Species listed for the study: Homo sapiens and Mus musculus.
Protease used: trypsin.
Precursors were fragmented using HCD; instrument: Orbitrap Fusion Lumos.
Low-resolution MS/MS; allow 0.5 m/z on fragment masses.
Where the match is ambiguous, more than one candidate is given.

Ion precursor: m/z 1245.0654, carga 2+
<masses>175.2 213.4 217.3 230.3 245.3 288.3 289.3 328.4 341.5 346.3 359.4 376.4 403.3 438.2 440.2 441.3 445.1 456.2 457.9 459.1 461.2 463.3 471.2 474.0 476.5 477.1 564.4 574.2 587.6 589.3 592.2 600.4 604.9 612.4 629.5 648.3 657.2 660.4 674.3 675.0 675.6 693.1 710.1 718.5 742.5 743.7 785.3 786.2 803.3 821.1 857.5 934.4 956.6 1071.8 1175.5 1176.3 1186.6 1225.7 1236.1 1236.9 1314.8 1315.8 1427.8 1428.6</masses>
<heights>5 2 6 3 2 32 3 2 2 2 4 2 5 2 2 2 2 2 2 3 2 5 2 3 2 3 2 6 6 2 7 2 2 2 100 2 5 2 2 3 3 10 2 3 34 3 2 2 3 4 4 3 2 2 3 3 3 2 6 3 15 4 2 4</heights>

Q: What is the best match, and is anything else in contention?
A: SEMDETQIQLAGDDVDLPEDLR (0.99)

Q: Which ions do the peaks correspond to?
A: 175.2 is y1 +R; 288.3 is y2 +L; 403.3 is y3 +D; 629.5 is y5 +PE; 742.5 is y6 +L; 857.5 is y7 +D; 956.6 is y8 +V; 1186.6 is y10 +DD; 1314.8 is y12 +AG; 1427.8 is y13 +L; 217.3 is b2 +SE; 463.3 is b4 +MD; 592.2 is b5 +E; 693.1 is b6 +T; 934.4 is b8 +QI; 1175.5 is b10 +QL; 1225.7 is y11-H2O; 445.1 is b4-H2O; 574.2 is b5-H2O; 803.3 is b7-H2O; 564.4 is a5; 1236.1 is precursor-H2O 2+; 743.7 is y6 isotope; 1176.3 is b10 isotope; 1315.8 is y12 isotope

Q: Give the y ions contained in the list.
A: y1, y2, y3, y5, y6, y7, y8, y10, y12 and y13.

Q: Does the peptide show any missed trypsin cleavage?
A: Zero.

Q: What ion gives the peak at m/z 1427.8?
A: mz=1427.8; ion=y13; description=the last 13 residues (LAGDDVDLPEDLR), charge 1+

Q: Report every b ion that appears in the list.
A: b2, b4, b5, b6, b8 and b10.